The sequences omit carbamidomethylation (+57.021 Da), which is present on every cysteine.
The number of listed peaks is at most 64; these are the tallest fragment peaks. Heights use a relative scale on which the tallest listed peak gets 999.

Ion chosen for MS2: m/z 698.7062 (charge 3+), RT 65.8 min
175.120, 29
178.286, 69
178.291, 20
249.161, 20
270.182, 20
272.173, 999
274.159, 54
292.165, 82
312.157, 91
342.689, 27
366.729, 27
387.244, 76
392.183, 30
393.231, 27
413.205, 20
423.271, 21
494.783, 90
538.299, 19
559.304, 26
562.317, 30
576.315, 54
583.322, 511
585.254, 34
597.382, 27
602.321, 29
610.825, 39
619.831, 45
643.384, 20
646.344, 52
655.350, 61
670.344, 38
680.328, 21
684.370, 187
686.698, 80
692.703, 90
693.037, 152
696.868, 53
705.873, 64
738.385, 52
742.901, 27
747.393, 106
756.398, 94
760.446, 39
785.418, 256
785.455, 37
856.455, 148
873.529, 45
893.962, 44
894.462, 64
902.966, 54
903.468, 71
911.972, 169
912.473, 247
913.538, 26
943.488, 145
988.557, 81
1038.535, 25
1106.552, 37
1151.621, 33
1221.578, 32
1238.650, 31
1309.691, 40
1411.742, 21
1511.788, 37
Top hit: MK(me)LPIYLDYSATTPVDPR - 85%
Chemical formula: C96H152N22O28S; Protein: Cysteine desulfurase IscS (iscS, P0A6B9); Observed mass: 2093.097 Da
Peak assignments: y1 at 175.120, y2 at 272.173, y5 at 583.322, y5++ at 292.165, y6 at 684.370, y6++ at 342.689, y7 at 785.418, y8 at 856.455, y9 at 943.488, y10 at 1106.552, y11 at 1221.578, b2 at 274.159, b3 at 387.244, b5 at 597.382, b6 at 760.446, b7 at 873.529, b8 at 988.557, b8++ at 494.783, b9 at 1151.621, b9++ at 576.315, b10 at 1238.650, b10++ at 619.831, b11 at 1309.691, b11++ at 655.350, b12++ at 705.873, b13 at 1511.788, b13++ at 756.398, b16++ at 911.972, b10-H2O++ at 610.825, b11-H2O++ at 646.344, b12-H2O++ at 696.868, b13-H2O++ at 747.393, b16-H2O++ at 902.966, precursor-H2O+++ at 692.703, precursor-NH3+++ at 693.037, int PVD at 312.157, int YLD at 392.183, int TPVD at 413.205, int PIYLD at 602.321, b16-H2O++ iso1 at 903.468, b16++ iso1 at 912.473

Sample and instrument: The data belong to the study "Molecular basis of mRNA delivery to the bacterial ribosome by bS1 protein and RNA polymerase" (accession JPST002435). Organism(s): Escherichia coli. Conditions of this sample: fraction: peptide SEC fraction 8. The digestion used trypsin. Fragmentation was carried out by HCD, with Orbitrap Fusion Lumos as the instrument.